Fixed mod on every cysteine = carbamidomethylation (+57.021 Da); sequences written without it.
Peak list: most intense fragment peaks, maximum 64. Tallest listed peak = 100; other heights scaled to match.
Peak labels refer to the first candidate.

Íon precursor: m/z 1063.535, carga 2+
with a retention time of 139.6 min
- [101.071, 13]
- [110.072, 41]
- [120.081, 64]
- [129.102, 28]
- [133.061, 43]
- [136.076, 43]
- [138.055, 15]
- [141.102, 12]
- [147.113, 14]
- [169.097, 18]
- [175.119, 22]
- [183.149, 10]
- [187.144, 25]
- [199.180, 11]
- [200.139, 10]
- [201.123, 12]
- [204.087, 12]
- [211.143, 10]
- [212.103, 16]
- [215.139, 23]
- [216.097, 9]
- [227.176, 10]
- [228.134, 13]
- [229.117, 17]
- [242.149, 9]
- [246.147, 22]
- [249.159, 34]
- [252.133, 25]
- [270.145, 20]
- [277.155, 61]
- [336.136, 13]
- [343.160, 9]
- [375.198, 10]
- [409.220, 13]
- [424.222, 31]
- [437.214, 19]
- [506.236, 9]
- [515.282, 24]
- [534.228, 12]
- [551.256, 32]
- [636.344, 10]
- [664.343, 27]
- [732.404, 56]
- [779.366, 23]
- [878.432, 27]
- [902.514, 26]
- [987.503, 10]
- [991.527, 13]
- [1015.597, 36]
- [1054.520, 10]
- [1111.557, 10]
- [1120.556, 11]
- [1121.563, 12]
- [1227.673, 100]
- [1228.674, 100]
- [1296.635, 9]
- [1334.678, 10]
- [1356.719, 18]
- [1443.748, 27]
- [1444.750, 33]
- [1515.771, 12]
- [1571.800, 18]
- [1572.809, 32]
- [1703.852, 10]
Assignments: 175.12 [y(1) +R]; 375.20 [y(3) +EA]; 732.40 [y(6) +PLF]; 902.51 [y(8) +GL]; 1015.60 [y(9) +L]; 1227.67 [y(11) +PD]; 1356.72 [y(12) +E]; 1443.75 [y(13) +S]; 1571.80 [y(15) +GA]; 277.16 [b(2) +YL]; 424.22 [b(3) +F]; 249.16 [a(2)]; 1054.52 [p-H2O++]; 216.10 [int. GAS]; 336.14 [int. FMG]; 120.08 [imm. F]; 136.08 [imm. Y]; 1228.67 [y(11) M+1]; 1444.75 [y(13) M+1]; 1572.81 [y(15) M+1]
Peptide call: YLFMGASEPDLGLPLFEAR 0.99
Modifications: none
Elemental formula: C99H148N22O28S
Theoretical neutral mass: 2125.0554 Da
Matched intensity: 50%

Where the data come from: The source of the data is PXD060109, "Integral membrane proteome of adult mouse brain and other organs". The material is from Mus musculus. Sample conditions: genotype: wild type; material: lung; extract: integral membrane fraction (carbonate-extracted); time: adult. The protease here was trypsin.